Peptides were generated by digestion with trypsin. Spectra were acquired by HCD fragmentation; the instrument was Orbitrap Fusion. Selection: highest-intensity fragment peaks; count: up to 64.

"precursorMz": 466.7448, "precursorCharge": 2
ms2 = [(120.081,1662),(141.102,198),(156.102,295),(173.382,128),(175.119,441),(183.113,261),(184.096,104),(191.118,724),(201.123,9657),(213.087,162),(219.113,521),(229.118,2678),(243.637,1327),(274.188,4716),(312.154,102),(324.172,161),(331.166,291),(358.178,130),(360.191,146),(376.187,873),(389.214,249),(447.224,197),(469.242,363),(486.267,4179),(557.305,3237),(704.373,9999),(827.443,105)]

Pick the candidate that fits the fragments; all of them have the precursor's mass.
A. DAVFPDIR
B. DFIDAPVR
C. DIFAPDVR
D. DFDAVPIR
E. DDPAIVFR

Choice C, DIFAPDVR.

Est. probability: 99%
Fragment assignments: 120.081 is imm F | 175.119 is y1 | 191.118 is internal-FA-CO | 201.123 is a2 | 213.087 is internal-PD | 219.113 is internal-FA | 229.118 is b2 | 243.637 is y4²⁺ | 274.188 is y2 | 312.154 is internal-PDV | 358.178 is b3-H2O | 376.187 is b3 | 389.214 is y3 | 447.224 is b4 | 469.242 is y4-NH3 | 486.267 is y4 | 557.305 is y5 | 704.373 is y6